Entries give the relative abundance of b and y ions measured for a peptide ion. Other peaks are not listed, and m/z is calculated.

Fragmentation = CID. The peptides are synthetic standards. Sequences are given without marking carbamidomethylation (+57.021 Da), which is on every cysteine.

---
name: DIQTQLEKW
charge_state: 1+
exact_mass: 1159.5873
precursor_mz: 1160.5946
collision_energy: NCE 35
mz: [333.192,357.177,458.225,462.235,575.319,586.283,699.367,703.377,804.425,828.410,932.484,956.505,1045.568]
intensity: [3,10,22,5,19,30,96,11,37,100,19,13,83]
ion: ["y2","b3","b4","y3","y4","b5","b6","y5","y6","b7","y7","b8","y8"]

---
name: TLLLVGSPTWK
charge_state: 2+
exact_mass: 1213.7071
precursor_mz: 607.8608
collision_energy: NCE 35
mz: [215.139,309.666,328.223,333.192,338.177,434.240,441.307,444.253,500.795,531.293,540.376,557.337,597.397,618.325,675.346,684.429,774.414,781.482,882.529,887.499,1000.583,1068.609]
intensity: [10,1,22,2,1,1,24,1,10,17,45,1,12,21,100,10,52,1,2,26,17,4]
ion: ["b2","y5(2+)","b3","y2","y6(2+)","y3","b4","y8(2+)","y9(2+)","y4","b5","y10(2+)","b6","y5","y6","b7","y7","b8","b9","y8","y9","b10"]

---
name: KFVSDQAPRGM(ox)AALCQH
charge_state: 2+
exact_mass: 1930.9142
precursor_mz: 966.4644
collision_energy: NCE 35
mz: [276.171,284.135,375.239,437.227,444.166,452.194,462.271,515.277,530.245,557.250,577.298,614.290,617.306,628.287,678.319,688.343,699.324,705.357,744.885,776.394,779.348,824.900,828.883,846.360,873.446,888.930,902.417,903.381]
intensity: [1,1,3,1,13,1,2,2,1,21,71,3,1,7,5,5,11,6,5,37,18,15,23,3,1,100,68,12]
ion: ["b2","y2","b3","b8(2+)","y3","y8(2+)","b4","b9(2+)","y9(2+)","y4","b5","y11(2+)","b11(2+)","y5","y12(2+)","b13(2+)","y6","b6","b14(2+)","b7","y14(2+)","b15(2+)","y15(2+)","y7","b8","b16(2+)","y16(2+)","y8"]

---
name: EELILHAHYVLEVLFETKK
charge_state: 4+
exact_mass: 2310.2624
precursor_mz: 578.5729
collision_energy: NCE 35
mz: [169.104,188.631,218.127,253.153,259.092,275.208,288.844,315.171,326.687,368.205,369.526,369.553,372.177,376.255,383.229,402.549,402.576,403.724,432.763,440.243,472.253,483.258,497.284,502.617,505.298,516.280,553.785,553.826,553.975,571.982,598.345,603.319,603.361,646.012,652.366,684.892,685.066,722.393,724.383,735.404,753.422,765.451,773.917,788.940,806.441,830.459,857.470,864.519,903.993,943.500,993.562,1019.038,1091.617,1106.563,1106.646,1205.631,1205.714,1368.777]
intensity: [1,1,1,5,2,1,1,1,19,1,1,1,1,7,12,1,1,1,14,7,1,1,1,2,20,2,5,5,5,27,6,9,9,1,49,62,62,9,2,1,10,100,3,15,1,1,2,2,1,1,1,1,1,1,1,1,1,1]
ion: ["y4(3+)","y3(2+)","y5(3+)","y4(2+)","b2","y2","y7(3+)","b8(3+)","y5(2+)","b6(2+)","b9(3+)","y9(3+)","b3","y3","y6(2+)","b10(3+)","y10(3+)","b7(2+)","y7(2+)","b11(3+)","b8(2+)","b12(3+)","y8(2+)","y12(3+)","y4","b13(3+)","b9(2+)","y9(2+)","b14(3+)","y14(3+)","b5","b10(2+)","y10(2+)","b16(3+)","y5","y11(2+)","y17(3+)","b18(3+)","b12(2+)","b6","y12(2+)","y6","b13(2+)","y13(2+)","b7","b14(2+)","y14(2+)","y7","b15(2+)","b8","y8","b17(2+)","y18(2+)","b9","y9","b10","y10","y11"]

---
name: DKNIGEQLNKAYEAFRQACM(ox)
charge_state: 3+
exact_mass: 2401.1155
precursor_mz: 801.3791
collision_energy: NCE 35
mz: [236.132,244.129,326.084,329.164,341.144,358.172,393.193,397.121,450.197,471.256,514.718,525.180,528.278,596.250,606.323,631.768,657.320,681.281,687.854,695.816,752.376,752.837,785.379,787.894,809.379,828.349,861.428,873.409,898.463,899.386,937.930,939.479,966.441,1003.508,1012.506,1022.983,1028.429,1039.027,1080.004,1119.042,1140.601,1191.492,1211.638,1262.529,1374.701,1390.624,1503.744,1504.667,1617.751]
intensity: [1,5,14,1,2,4,1,4,1,9,1,5,2,2,15,2,10,22,22,7,38,38,9,18,1,32,14,11,7,40,7,31,88,22,9,42,29,100,74,66,5,25,2,10,1,1,1,1,1]
ion: ["b4(2+)","b2","y2","b6(2+)","y5(2+)","b3","b7(2+)","y3","y7(2+)","b4","y8(2+)","y4","b5","y9(2+)","b11(2+)","y10(2+)","b6","y5","b12(2+)","y11(2+)","b13(2+)","y12(2+)","b7","b14(2+)","y13(2+)","y6","b15(2+)","y14(2+)","b8","y7","y15(2+)","b16(2+)","y16(2+)","b17(2+)","b9","y17(2+)","y8","b18(2+)","y18(2+)","b19(2+)","b10","y9","b11","y10","b12","y11","b13","y12","y13"]

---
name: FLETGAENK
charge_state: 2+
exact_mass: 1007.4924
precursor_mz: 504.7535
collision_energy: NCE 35
mz: [147.113,231.121,261.156,261.160,310.156,374.677,390.198,390.202,431.219,461.235,491.250,518.257,548.271,619.305,619.309,748.347,748.351,861.431,862.394]
intensity: [6,1,36,36,1,1,10,10,3,6,7,15,2,36,36,100,100,34,21]
ion: ["y1","y4(2+)","y2","b2","y6(2+)","y7(2+)","y3","b3","y8(2+)","y4","b4","y5","b5","y6","b6","y7","b7","y8","b8"]

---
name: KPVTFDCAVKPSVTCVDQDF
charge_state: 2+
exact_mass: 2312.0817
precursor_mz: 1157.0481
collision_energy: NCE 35
mz: [325.223,409.172,426.271,524.199,573.340,622.329,623.267,648.300,688.366,715.379,733.353,783.298,813.369,845.918,848.397,870.882,884.345,895.452,919.434,944.416,952.966,983.414,994.940,1016.995,1018.503,1044.474,1070.446,1074.509,1093.001,1146.598,1167.499,1243.650,1295.594,1330.682,1394.662,1429.751,1465.699,1530.798,1625.730,1690.829,1740.757,1789.898,1887.825,1904.924,1988.873]
intensity: [1,2,2,2,5,1,2,1,31,2,1,6,1,4,9,3,9,16,17,23,80,3,2,23,100,7,4,100,16,35,38,3,49,4,8,24,8,10,34,3,7,4,4,7,13]
ion: ["b3","y3","b4","y4","b5","b11(2+)","y5","y11(2+)","b6","b13(2+)","y13(2+)","y6","y14(2+)","b15(2+)","b7","y15(2+)","y7","b16(2+)","b8","y16(2+)","b17(2+)","y8","y17(2+)","b18(2+)","b9","y18(2+)","y9","b19(2+)","y19(2+)","b10","y10","b11","y11","b12","y12","b13","y13","b14","y14","b15","y15","b16","y16","b17","y17"]

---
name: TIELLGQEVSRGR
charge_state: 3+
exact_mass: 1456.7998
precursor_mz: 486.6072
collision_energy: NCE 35
mz: [175.119,194.624,215.139,232.140,238.140,287.675,344.182,352.196,388.242,416.225,444.736,457.266,475.274,501.278,557.820,570.350,574.342,613.841,622.341,627.371,642.351,678.883,703.385,755.430,831.443,884.472,888.465,983.541,1001.549]
intensity: [1,1,10,1,1,1,2,1,1,1,18,3,2,5,10,4,1,2,100,1,1,1,1,1,1,1,1,1,1]
ion: ["y1","y3(2+)","b2","y2","y4(2+)","y5(2+)","b3","y6(2+)","y3","y7(2+)","y8(2+)","b4","y4","y9(2+)","y10(2+)","b5","y5","b11(2+)","y11(2+)","b6","b12(2+)","y12(2+)","y6","b7","y7","b8","y8","b9","y9"]

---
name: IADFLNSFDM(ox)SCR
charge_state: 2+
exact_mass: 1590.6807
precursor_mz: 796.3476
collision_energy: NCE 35
mz: [300.155,335.150,422.182,447.224,459.676,516.697,560.308,569.217,646.774,674.351,684.244,704.287,739.806,761.383,831.312,908.451,918.344,1023.478,1032.387,1145.471,1170.514,1257.546,1292.540,1407.567,1417.576,1478.604]
intensity: [10,6,17,21,1,5,32,19,7,18,44,10,5,8,39,9,64,8,100,31,7,3,6,5,4,1]
ion: ["b3","y2","y3","b4","y7(2+)","y8(2+)","b5","y4","y10(2+)","b6","y5","y11(2+)","y12(2+)","b7","y6","b8","y7","b9","y8","y9","b10","b11","y10","y11","b12","y12"]

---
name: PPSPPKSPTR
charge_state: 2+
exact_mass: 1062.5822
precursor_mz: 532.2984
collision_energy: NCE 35
mz: [175.119,195.113,276.167,282.145,294.677,302.676,343.203,346.192,373.219,379.198,391.730,394.719,435.246,445.243,460.251,476.250,483.772,588.346,604.345,685.399,691.377,782.452,788.430,869.484,889.478,966.537]
intensity: [4,8,1,20,1,1,7,1,4,1,100,1,41,1,11,1,70,5,4,29,1,59,1,28,5,17]
ion: ["y1","b2","y2","b3","y5(2+)","b6(2+)","y6(2+)","b7(2+)","y3","b4","y7(2+)","b8(2+)","y8(2+)","b9(2+)","y4","b5","y9(2+)","y5","b6","y6","b7","y7","b8","y8","b9","y9"]

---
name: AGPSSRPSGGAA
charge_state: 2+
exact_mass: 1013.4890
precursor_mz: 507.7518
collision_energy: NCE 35
mz: [161.092,218.114,275.135,313.151,327.172,351.680,362.167,395.196,399.199,400.183,427.709,443.723,459.220,463.228,472.233,556.284,615.321,653.337,702.353,740.369,789.385,797.390,854.411,886.438,925.449,943.459]
intensity: [1,1,1,1,1,1,1,1,3,1,6,100,14,28,12,12,5,1,6,1,5,1,3,1,1,1]
ion: ["y2","y3","y4","b4","b7(2+)","y8(2+)","y5","y9(2+)","b9(2+)","b5","b10(2+)","y10(2+)","y6","b11(2+)","y11(2+)","b6","y7","b7","y8","b8","y9","b9","b10","y10","b11","y11"]

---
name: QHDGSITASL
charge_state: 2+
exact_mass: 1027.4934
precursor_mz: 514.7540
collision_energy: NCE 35
mz: [219.134,263.106,266.125,290.171,319.648,370.172,381.152,391.219,405.691,438.173,449.207,504.303,525.205,591.335,638.289,648.356,739.337,763.383,810.374,897.406,900.442]
intensity: [58,1,2,12,1,7,2,28,25,3,100,5,2,2,29,1,20,1,72,26,1]
ion: ["y2","b5(2+)","b2","y3","b6(2+)","b7(2+)","b3","y4","b8(2+)","b4","b9(2+)","y5","b5","y6","b6","y7","b7","y8","b8","b9","y9"]